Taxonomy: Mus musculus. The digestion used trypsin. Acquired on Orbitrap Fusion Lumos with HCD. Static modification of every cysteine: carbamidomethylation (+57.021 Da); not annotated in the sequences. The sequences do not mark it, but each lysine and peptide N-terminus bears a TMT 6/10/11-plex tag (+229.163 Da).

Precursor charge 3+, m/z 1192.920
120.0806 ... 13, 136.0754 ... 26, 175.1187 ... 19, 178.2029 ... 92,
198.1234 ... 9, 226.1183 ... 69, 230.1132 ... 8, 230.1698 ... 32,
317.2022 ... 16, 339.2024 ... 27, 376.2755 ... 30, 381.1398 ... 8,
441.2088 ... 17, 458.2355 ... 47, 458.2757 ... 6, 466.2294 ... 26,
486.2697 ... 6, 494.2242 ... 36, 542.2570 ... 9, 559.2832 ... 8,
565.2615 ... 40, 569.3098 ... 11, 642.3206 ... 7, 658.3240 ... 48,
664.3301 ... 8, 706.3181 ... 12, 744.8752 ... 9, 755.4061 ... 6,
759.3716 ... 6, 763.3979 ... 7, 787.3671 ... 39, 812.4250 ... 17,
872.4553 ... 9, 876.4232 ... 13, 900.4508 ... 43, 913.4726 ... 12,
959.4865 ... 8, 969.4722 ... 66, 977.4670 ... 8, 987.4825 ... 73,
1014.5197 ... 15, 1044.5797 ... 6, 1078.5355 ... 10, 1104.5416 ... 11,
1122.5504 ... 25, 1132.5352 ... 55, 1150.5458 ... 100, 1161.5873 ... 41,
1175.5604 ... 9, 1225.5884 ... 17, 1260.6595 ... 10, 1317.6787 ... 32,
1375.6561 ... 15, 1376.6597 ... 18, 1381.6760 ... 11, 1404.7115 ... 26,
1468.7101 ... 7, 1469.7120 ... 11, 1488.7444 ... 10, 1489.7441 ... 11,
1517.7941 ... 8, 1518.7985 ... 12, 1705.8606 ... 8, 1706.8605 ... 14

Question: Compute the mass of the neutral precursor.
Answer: 3575.738 Da, calculated as (m/z − 1.00728) × 3.

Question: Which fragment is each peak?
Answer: y1+ +R = 175.1187, y4+ +PGE = 458.2355, y5+ +T = 559.2832, y6+ +M[+15.9949] = 706.3181, y8+ +GI = 876.4232, y9+ +T = 977.4670, y11+ +FT = 1225.5884, y13+ +GV = 1381.6760, y14+ +S = 1468.7101, b1+ +S = 317.2022, b4+ +PED = 658.3240, b5+ +E = 787.3671, b6+ +L = 900.4508, b7+ +S = 987.4825, b8+ +Y = 1150.5458, b10+ +PQ = 1375.6561, b11+ +L = 1488.7444, y4-NH3+ = 441.2088, y5-NH3+ = 542.2570, y6-CH4SO+ = 642.3206, y7-CH4SO+ = 755.4061, y8-CH4SO+ = 812.4250, y9-CH4SO+ = 913.4726, y10-CH4SO+ = 1014.5197, y11-CH4SO+ = 1161.5873, y12-CH4SO+ = 1260.6595, y13-CH4SO+ = 1317.6787, y14-CH4SO+ = 1404.7115, y15-CH4SO+ = 1517.7941, y17-CH4SO+ = 1705.8606, b7-H2O+ = 969.4722, b8-H2O+ = 1132.5352, a5+ = 759.3716, a6+ = 872.4553, a7+ = 959.4865, a8+ = 1122.5504, PQ-CO internal = 198.1234, PQ internal = 226.1183, TAG internal = 230.1132, PQL internal = 339.2024, PQLF internal = 486.2697, immonium F = 120.0806, immonium Y = 136.0754, tag ion = 230.1698, b10+ 13C = 1376.6597, y14+ 13C = 1469.7120, b11+ 13C = 1489.7441, y15-CH4SO+ 13C = 1518.7985, y17-CH4SO+ 13C = 1706.8605

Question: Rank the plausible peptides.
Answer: SPEDELSYPQLFTAGMLSGVFTTGIM[+15.9949]TPGER, 0.99

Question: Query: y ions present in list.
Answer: y1, y4, y5, y6, y8, y9, y11, y13 and y14.

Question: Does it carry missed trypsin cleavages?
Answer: None.

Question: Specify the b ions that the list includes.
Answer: b1, b4, b5, b6, b7, b8, b10 and b11.

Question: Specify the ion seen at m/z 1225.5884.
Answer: It is y11+ at m/z 1225.5884: the last 11 residues (FTTGIMTPGER), charge 1+.